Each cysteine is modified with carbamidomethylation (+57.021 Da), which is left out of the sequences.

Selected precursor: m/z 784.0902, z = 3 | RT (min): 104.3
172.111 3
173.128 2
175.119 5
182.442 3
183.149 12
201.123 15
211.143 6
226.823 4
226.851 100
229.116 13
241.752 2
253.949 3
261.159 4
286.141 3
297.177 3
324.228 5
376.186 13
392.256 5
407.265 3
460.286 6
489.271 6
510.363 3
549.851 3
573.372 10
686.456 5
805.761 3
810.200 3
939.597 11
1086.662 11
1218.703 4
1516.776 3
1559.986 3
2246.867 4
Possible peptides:
1) DLFLDLMGDLMFGVPIITLAR - 0.99
Modifications: none | Formula: C109H176N24O29S2 | Calculated mass: 2349.2476 Da | Precursor mass error: +0.5 ppm | Share of listed intensity explained: 39% | Backbone bonds with an ion: 10 of 20 | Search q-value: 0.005 | Protein match: Carboxylic ester hydrolase (LOC100050685, A0A9L0SFT5) | Residues: 401-421 | Taxon: Equus caballus
Identified fragments: 175.119 -> y1 | 460.286 -> y4 | 573.372 -> y5 | 686.456 -> y6 | 392.256 -> y7(2+) | 939.597 -> y9 | 1086.662 -> y10 | 229.116 -> b2 | 376.186 -> b3 | 489.271 -> b4 | 201.123 -> a2 | 286.141 -> internal-GDL | 324.228 -> internal-PII

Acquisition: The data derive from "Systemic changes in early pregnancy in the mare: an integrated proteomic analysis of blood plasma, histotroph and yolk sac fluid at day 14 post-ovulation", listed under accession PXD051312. This sample is of Equus caballus origin. The study examines systemic proteome changes in early equine pregnancy by comparing blood plasma from pregnant and non-pregnant Thoroughbred mares at day 14 after ovulation. Plasma results were aligned with proteomes of uterine fluid (histotroph) and conceptus yolk sac fluid from 14-day pregnant mares. Plasma lysed in Na2CO3 with inhibitors, sonicated, urea/thiourea denatured, reduced (DTT), alkylated (iodoacetamide), Lys-C/trypsin digested, lipids precipitated with formic acid, desalted; processed in batches of 12; LC-MS/MS on Orbitrap (Exactive Plus / Exploris 480). Proteins were cut into peptides with trypsin. MS/MS fragmentation: HCD.